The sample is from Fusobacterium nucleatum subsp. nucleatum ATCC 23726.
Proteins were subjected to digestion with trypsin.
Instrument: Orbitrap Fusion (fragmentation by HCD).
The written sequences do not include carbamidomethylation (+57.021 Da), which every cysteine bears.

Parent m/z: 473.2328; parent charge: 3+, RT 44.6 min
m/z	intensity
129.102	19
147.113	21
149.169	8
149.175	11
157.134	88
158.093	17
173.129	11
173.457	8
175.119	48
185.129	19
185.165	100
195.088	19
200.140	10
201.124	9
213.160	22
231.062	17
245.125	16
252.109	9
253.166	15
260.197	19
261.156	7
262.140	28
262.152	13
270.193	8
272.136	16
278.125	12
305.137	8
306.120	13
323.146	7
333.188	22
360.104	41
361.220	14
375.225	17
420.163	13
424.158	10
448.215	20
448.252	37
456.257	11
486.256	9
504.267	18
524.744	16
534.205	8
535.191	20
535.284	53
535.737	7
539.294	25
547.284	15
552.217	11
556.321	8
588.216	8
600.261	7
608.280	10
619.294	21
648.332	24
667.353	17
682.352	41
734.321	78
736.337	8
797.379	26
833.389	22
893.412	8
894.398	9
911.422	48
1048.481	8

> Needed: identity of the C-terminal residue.
R (arginine).

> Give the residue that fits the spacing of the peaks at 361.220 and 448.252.
For a gap of 87.032, the match is serine (S), with residue mass 87.032.

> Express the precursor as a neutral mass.
Mass (neutral) 1416.677 Da, computed as (m/z − 1.00728) × 3.

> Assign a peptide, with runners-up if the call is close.
ALQGHNDFSSVSR, near certain, 99%

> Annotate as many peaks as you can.
y_1 = 175.119 | y_2 = 262.152 | y_3 = 361.220 | y_4 = 448.252 | y_5 = 535.284 | y_6 = 682.352 | y_7 = 797.379 | y_8 = 911.422 | y_9 = 1048.481 | y_9++ = 524.744 | b_2 = 185.129 | b_7 = 736.337 | y_1-NH3 = 158.093 | y_2-NH3 = 245.125 | y_8-H2O = 893.412 | y_8-NH3 = 894.398 | y_11-H2O++ = 608.280 | a_2 = 157.134 | int QGH = 323.146 | int GHND = 424.158
Further peaks fit a co-eluting peptide: LRPGDQVTVDSAR, charge 3, m/z 471.92; its peaks: b_2 = 270.193 | y_3 = 333.188 | y_4 = 448.215 | b_5 = 539.294 | y_5 = 547.284 | y_6 = 648.332 | b_6 = 667.353